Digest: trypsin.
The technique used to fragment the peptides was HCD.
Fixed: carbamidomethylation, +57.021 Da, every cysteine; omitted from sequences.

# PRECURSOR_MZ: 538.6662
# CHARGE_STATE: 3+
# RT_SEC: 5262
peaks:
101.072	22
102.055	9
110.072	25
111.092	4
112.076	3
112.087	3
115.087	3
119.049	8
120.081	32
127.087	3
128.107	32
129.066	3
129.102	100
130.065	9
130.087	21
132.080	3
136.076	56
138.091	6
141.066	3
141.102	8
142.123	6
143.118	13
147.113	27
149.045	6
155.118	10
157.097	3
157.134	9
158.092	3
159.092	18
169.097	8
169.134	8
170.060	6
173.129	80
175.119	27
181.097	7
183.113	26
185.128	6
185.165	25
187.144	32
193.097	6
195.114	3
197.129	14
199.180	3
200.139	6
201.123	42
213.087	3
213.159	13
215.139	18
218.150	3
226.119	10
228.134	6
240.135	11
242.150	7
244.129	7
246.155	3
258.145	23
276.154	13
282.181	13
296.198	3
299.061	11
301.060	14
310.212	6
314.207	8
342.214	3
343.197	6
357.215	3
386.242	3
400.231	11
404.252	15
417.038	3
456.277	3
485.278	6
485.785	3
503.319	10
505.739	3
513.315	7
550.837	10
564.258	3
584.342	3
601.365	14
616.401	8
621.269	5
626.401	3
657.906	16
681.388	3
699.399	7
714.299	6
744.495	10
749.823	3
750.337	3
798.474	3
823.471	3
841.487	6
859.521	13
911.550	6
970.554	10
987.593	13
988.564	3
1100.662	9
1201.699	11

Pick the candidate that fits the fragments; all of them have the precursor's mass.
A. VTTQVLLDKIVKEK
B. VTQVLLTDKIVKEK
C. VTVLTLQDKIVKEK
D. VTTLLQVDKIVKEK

Answer: C (VTVLTLQDKIVKEK). Matched b and y ions by option: 8 for A, 8 for B, 14 for C and 8 for D.

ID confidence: 99%
Fragment ions: 147.113: y1, 276.154: y2, 404.252: y3, 503.319: y4, 616.401: y5, 744.495: y6, 859.521: y7, 987.593: y8, 1100.662: y9, 550.837: y9++, 1201.699: y10, 601.365: y10++, 657.906: y11++, 201.123: b2, 129.102: y1-H2O, 130.087: y1-NH3, 258.145: y2-H2O, 386.242: y3-H2O, 970.554: y8-NH3, 485.785: y8-NH3++, 183.113: b2-H2O, 282.181: b3-H2O, 173.129: a2, 296.198: int. TVL-H2O, 314.207: int. TVL, 343.197: int. TLQ, 357.215: int. DKI, 101.072: imm. Q, 102.055: imm. E